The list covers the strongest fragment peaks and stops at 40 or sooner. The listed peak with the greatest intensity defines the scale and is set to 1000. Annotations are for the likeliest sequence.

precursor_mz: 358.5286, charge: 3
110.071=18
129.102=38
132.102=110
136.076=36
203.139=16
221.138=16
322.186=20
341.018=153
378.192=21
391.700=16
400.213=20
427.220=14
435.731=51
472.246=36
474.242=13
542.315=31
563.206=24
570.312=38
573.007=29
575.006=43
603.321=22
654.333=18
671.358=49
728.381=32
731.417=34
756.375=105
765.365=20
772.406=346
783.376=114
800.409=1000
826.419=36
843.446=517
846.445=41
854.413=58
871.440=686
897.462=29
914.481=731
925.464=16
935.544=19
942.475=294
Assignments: [(132.102, "y1"), (203.139, "y2"), (221.138, "b3 2+"), (391.700, "b6-H2O 2+"), (427.220, "b7-H2O 2+"), (542.315, "a4"), (570.312, "b4"), (654.333, "b5-NH3"), (671.358, "b5"), (772.406, "a6"), (783.376, "b6-NH3"), (800.409, "b6"), (843.446, "a7"), (854.413, "b7-NH3"), (871.440, "b7"), (914.481, "a8"), (942.475, "b8")]
Candidate peptides:
1) RQRETEAAL (prob. 99%)
Elemental formula: C43H76N16O16
Monoisotopic mass: 1072.5625 Da
Precursor mass error: +1.3 ppm
Matched intensity: 83%
Backbone bonds with an ion: 6 of 8
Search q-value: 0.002
Protein match: Glucose-induced degradation protein 8 homolog (GID8, Q9NWU2)
Residues: 114-122

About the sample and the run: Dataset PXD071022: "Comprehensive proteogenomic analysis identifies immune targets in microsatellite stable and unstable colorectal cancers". Taxonomy: Homo sapiens. Sample details: material: primary tumor tissue (large intestine); clinical group: colorectal adenocarcinoma; extract: HLA class I peptides (W6/32 immunoprecipitation). Which protease was used? None; the peptides were measured undigested. The mass spectrometer was Orbitrap Ascend.